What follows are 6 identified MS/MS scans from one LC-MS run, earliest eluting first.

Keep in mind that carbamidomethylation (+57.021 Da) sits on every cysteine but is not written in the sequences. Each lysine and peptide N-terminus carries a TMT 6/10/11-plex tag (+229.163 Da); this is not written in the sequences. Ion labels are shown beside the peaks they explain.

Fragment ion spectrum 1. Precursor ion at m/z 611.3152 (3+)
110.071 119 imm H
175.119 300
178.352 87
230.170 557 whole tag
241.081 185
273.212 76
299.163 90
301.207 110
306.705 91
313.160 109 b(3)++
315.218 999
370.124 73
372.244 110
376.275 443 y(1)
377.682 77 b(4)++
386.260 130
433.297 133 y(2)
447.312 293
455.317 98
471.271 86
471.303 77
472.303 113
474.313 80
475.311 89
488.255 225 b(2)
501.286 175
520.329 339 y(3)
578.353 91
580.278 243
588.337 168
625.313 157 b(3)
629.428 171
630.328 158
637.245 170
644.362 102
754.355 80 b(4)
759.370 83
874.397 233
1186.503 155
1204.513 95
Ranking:
* EEHEQNDSISGK isolated at M+1 98%
Calculated mass: 1829.9161 Da
Explained intensity: 31%
Protein match: PHD finger protein 3 (PHF3, Q92576)
Species: Homo sapiens

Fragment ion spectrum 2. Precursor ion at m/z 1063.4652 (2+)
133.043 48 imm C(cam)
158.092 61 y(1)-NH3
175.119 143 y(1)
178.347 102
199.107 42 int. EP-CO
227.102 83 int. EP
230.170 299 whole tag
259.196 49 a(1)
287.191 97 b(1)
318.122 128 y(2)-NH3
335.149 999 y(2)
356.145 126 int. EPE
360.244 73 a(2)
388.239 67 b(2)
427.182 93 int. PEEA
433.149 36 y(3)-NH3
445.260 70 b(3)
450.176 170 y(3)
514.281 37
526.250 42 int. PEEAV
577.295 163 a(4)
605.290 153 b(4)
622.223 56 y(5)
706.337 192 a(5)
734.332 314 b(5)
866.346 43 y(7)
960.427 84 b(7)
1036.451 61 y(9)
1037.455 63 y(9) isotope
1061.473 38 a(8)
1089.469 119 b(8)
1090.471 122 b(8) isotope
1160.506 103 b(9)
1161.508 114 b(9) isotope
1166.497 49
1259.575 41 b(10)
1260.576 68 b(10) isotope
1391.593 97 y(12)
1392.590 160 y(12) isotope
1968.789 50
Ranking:
* GTGCEPEEAVMIGDDCR isolated at M+1 99%
Calculated mass: 2123.9125 Da
Explained intensity: 95%
Protein match: Haloacid dehalogenase-like hydrolase domain-containing protein 2 (HDHD2, Q9H0R4)
Species: Homo sapiens

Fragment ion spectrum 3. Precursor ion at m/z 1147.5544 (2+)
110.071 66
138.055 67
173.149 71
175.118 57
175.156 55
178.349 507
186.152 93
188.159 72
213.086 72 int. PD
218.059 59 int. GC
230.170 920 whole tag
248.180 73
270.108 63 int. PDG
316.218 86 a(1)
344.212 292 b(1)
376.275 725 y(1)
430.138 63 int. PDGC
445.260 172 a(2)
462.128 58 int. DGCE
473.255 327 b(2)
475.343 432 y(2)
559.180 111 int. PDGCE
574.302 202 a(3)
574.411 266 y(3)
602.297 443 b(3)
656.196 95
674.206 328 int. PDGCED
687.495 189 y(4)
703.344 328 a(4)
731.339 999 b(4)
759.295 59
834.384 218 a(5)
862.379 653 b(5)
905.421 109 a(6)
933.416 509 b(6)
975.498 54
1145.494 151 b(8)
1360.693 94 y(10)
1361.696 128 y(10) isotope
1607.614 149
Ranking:
* NEEEMAPDGCEDIVVK isolated at M+1 99%
Calculated mass: 2292.1019 Da
Explained intensity: 85%
Protein match: Microtubule-associated protein 9 (MAP9, Q49MG5)
Species: Homo sapiens

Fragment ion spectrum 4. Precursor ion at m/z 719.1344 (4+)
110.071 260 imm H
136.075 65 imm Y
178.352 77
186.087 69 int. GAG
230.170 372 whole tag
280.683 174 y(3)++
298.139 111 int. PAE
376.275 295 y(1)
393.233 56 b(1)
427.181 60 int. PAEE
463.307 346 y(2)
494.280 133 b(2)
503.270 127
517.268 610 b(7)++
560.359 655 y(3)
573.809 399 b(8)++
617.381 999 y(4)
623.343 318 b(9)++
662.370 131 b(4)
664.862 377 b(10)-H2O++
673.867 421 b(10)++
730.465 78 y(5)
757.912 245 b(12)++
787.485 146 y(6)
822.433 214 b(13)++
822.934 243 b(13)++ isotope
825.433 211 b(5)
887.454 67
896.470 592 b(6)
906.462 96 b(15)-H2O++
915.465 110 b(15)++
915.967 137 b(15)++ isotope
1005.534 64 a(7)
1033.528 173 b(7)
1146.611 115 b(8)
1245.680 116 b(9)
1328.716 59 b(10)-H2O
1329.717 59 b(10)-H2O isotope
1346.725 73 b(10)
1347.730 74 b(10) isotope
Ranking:
* YTPAYAHLVTPAEEGAGGAGLGPSK isolated at M+1 99%
Calculated mass: 2871.5173 Da
Explained intensity: 97%
Protein match: Peroxisomal targeting signal 1 receptor (PEX5, P50542)
Species: Homo sapiens

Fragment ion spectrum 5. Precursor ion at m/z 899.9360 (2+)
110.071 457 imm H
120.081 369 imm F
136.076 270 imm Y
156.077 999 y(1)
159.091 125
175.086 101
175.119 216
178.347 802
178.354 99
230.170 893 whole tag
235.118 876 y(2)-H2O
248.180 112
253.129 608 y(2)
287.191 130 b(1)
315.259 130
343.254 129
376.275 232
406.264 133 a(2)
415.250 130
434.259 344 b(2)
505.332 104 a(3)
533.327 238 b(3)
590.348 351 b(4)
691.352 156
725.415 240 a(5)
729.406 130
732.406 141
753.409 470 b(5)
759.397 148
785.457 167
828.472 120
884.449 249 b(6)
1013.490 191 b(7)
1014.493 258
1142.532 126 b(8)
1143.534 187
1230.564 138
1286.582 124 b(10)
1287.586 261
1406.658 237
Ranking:
* GFVGYMEESGFLPH 99%
Calculated mass: 1797.8599 Da
Explained intensity: 64%
Cleavage: one end was not made by the enzyme

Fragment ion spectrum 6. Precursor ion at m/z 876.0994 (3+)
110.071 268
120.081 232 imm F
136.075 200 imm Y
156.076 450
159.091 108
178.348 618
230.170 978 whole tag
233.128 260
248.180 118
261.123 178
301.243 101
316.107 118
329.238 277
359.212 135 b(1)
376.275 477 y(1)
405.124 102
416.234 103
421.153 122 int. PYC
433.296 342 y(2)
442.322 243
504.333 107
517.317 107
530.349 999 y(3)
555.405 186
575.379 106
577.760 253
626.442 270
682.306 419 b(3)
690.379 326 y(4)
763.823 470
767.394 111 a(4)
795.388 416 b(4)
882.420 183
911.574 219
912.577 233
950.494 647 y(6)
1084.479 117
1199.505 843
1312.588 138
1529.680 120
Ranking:
* EYCITSDDLFSLPYCPGK isolated at M+3 90%
Calculated mass: 2622.2752 Da
Explained intensity: 46%
Protein match: Thioredoxin reductase 3 (TXNRD3, Q86VQ6)
Species: Homo sapiens

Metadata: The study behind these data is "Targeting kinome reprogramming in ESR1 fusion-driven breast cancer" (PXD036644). The study's record names Homo sapiens and Mus musculus. The sample: material: patient-derived xenograft tumor; clinical group: ER-positive breast cancer; fraction: 04. Digest: trypsin. The measurements used LTQ Orbitrap as the mass spectrometer and HCD for fragmentation.